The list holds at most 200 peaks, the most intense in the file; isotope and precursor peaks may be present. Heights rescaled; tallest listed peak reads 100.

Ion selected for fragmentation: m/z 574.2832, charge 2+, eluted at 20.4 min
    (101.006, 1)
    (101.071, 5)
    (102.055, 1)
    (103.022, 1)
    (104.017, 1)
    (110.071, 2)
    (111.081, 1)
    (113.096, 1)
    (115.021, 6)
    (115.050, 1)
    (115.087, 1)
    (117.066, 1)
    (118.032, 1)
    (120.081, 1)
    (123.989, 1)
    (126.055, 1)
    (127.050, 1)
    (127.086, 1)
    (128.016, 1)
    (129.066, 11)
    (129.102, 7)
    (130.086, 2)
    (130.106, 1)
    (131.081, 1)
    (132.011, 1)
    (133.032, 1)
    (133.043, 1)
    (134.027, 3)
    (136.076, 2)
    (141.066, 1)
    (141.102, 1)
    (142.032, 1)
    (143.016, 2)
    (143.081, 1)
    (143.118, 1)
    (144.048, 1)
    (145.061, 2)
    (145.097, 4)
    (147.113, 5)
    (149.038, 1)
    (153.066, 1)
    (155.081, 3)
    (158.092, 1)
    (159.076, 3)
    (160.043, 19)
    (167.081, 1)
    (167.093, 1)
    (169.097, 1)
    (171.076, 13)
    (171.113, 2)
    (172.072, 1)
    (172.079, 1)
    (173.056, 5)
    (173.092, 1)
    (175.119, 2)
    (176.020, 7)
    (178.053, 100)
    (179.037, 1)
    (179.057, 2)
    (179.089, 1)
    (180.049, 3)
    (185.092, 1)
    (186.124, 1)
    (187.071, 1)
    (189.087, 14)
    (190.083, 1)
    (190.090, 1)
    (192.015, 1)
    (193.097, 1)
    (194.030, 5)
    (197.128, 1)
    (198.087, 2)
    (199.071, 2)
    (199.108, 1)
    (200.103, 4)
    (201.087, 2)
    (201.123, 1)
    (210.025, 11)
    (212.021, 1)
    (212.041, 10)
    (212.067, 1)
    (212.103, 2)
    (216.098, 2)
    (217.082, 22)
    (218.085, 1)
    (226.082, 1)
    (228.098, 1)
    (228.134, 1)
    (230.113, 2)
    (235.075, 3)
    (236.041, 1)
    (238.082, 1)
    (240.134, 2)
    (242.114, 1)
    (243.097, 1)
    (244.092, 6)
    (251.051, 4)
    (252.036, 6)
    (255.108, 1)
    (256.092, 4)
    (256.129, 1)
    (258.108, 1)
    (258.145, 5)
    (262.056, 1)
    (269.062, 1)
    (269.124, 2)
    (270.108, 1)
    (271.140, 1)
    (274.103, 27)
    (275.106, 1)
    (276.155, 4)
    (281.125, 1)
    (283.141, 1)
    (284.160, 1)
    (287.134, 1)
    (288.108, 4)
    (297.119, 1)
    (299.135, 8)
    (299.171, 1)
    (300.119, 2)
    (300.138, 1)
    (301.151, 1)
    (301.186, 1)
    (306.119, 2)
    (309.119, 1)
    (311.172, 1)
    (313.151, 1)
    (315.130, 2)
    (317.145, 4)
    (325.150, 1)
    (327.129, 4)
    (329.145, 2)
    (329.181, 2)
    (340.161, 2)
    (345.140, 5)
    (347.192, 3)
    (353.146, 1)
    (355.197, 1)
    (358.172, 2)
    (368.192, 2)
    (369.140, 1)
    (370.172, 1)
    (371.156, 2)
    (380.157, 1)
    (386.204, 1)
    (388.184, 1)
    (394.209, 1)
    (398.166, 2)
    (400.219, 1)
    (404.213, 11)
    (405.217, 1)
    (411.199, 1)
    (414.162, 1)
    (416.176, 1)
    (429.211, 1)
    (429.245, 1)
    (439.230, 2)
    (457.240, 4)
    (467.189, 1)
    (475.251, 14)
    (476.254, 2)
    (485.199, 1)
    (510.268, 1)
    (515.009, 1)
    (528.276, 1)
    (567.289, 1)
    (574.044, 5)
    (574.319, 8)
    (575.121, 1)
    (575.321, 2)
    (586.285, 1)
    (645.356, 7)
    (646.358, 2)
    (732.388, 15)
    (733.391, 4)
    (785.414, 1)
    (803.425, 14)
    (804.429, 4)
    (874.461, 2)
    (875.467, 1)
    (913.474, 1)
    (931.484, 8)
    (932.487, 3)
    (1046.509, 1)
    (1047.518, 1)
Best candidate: TDGAASAVAGAEK, 99%
Modified residues: none; Molecular formula: C46H78N14O20; Share of listed intensity explained: 41%; Bonds covered: 11 of 12; Measured neutral mass: 1146.552 Da; Residues the ladder does not order: A7-V8
Fragment assignments: 102.055 imm. E; 129.102 y1-H2O; 130.086 y1-NH3; 130.106 y1-H2O isotope; 147.113 y1; 189.087 a2; 190.090 a2 isotope; 199.071 b2-H2O; 200.103 internal GAA; 212.103 internal AAS-H2O; 217.082 b2; 218.085 b2 isotope; 228.134 internal VAG; 230.113 internal AAS; 244.092 internal DGA; 256.092 b3-H2O; 258.108 internal GAE; 258.145 y2-H2O; 274.103 b3; 275.106 b3 isotope; 276.155 y2; 287.134 internal GAAS; 299.171 internal AVAG; 301.151 internal AASA; 315.130 internal DGAA; 317.145 a4; 327.129 b4-H2O; 329.145 internal AGAE; 329.181 y3-H2O; 345.140 b4; 347.192 y3; 386.204 y4-H2O; 388.184 a5; 398.166 b5-H2O; 404.213 y4; 405.217 y4 isotope; 416.176 b5; 457.240 y5-H2O; 475.251 y5; 476.254 y5 isotope; 485.199 b6-H2O; 645.356 y7; 646.358 y7 isotope; 732.388 y8; 733.391 y8 isotope; 785.414 y9-H2O; 803.425 y9; 804.429 y9 isotope; 874.461 y10; 875.467 y10 isotope; 913.474 y11-H2O; 931.484 y11; 932.487 y11 isotope; 1046.509 y12; 1047.518 y12 isotope

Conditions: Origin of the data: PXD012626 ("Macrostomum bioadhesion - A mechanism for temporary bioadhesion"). The biological source of the sample is Macrostomum lignano. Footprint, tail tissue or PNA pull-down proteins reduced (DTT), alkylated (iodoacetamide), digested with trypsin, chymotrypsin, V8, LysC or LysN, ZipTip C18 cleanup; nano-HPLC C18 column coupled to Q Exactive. The sample: strain: DV1; material: adhesive footprints. The peptides come from proteins digested with trypsin. These are HCD spectra acquired on Q Exactive.